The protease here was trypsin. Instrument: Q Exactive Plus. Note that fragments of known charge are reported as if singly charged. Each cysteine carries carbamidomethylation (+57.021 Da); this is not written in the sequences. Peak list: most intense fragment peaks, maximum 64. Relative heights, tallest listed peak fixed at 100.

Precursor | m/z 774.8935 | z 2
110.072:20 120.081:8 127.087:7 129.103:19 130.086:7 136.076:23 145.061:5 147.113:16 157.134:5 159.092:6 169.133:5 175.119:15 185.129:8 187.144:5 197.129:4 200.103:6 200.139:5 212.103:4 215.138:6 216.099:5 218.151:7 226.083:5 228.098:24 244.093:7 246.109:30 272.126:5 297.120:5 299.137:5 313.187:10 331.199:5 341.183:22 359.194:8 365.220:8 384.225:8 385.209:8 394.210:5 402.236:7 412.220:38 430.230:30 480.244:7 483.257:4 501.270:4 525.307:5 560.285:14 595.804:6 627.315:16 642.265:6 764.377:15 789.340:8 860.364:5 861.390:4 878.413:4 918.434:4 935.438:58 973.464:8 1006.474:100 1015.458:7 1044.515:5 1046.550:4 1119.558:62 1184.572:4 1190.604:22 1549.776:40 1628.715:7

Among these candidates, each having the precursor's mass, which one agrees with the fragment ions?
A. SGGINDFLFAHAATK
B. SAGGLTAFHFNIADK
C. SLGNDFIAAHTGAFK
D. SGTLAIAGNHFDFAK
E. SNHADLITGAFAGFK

Option D. Tally of matched b and y ions: 2 for A, 2 for B, 3 for C, 18 for D and 1 for E.

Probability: 99%
Identified fragments:
  110.072 Imm-H
  120.081 Imm-F
  129.103 y1-H2O
  130.086 y1-NH3
  145.061 b2
  147.113 y1
  157.134 LA-CO internal
  185.129 LA internal
  187.144 TL-CO internal
  197.129 TL-H2O internal
  200.139 y2-H2O
  215.138 TL internal
  218.151 y2
  228.098 b3-H2O
  246.109 b3
  313.187 AIAG internal
  331.199 a4
  341.183 b4-H2O
  359.194 b4
  365.220 y3
  402.236 a5
  412.220 b5-H2O
  430.230 b5
  480.244 y4
  525.307 b6-H2O
  560.285 y10^2+
  595.804 y11^2+
  627.315 y5
  764.377 y6
  861.390 y7-NH3
  878.413 y7
  935.438 y8
  1006.474 y9
  1119.558 y10
  1184.572 b12
  1190.604 y11